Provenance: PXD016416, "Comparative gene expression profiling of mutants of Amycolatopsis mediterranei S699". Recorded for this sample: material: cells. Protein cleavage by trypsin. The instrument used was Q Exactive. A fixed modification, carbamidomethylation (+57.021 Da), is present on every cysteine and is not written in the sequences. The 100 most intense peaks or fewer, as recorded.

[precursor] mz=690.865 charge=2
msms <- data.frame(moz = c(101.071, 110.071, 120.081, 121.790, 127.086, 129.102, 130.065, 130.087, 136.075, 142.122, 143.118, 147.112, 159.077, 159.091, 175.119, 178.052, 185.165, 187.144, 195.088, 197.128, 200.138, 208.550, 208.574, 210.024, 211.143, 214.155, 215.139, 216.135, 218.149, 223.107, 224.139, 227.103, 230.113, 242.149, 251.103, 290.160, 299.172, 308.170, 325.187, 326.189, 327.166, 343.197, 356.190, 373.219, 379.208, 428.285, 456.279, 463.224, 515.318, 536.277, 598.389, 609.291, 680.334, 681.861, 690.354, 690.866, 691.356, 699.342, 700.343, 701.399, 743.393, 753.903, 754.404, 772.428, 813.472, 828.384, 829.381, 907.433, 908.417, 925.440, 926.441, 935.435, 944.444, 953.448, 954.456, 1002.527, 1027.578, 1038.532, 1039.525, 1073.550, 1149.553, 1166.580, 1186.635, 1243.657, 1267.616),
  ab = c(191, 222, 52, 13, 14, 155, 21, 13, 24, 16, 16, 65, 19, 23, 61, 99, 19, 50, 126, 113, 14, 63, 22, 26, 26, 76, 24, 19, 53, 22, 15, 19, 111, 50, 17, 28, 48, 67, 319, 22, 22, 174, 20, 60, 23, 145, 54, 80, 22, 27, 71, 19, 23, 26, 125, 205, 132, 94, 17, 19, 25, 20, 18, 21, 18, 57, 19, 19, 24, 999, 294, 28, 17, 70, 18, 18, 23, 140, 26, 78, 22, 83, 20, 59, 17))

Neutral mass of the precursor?
The expression (m/z − 1.00728) × 2 evaluates to 1379.715 Da.

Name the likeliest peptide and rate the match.
- HGIATEAWSPLAK (prob. 99%)

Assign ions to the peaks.
110.071	immonium H
129.102	y1-H2O
130.087	y1-NH3
147.112	y1
159.091	immonium W
195.088	b2
200.138	y2-H2O
218.149	y2
242.149	internal GIA
290.160	b3-H2O
308.170	b3
379.208	b4
428.285	y4
515.318	y5
609.291	b6
680.334	b7
681.861	precursor-H2O²⁺
690.866	precursor²⁺
701.399	y6
772.428	y7
935.435	b9-H2O
953.448	b9
954.456	b9 M+1
1002.527	y9
1073.550	y10
1186.635	y11
1243.657	y12
Looks chimeric with: ITQLPEYYPTR (2+, m/z 690.86): y1 175.119, b2 215.139, b3 343.197, y3 373.219, b4 456.279, y4 536.277, y5 699.342, y6 828.384, y7 925.440, y9 1166.580